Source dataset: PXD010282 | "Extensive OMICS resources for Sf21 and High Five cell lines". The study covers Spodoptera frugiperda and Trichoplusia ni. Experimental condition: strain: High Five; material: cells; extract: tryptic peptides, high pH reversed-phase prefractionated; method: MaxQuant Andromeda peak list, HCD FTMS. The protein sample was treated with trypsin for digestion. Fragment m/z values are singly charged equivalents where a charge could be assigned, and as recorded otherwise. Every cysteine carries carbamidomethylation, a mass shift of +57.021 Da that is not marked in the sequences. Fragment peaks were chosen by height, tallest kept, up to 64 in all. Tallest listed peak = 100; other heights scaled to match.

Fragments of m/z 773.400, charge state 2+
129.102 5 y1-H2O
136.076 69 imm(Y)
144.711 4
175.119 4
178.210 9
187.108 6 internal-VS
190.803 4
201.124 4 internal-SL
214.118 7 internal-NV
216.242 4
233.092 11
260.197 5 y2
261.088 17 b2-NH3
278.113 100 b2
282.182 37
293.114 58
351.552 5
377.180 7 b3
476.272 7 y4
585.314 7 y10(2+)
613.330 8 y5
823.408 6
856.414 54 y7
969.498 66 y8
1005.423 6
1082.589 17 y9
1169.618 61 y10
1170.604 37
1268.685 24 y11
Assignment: YNVSLLDQHSELK
P(correct): 99%
Molecular formula: C68H108N18O23
Theoretical neutral mass: 1544.7835 Da
Share of listed intensity explained: 72%
Bonds covered: 8 of 12
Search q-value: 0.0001
Neutral mass: 1544.785 Da
Stretches of unproven order: Y1-N2, D7-Q8, S10-E11, L12-K13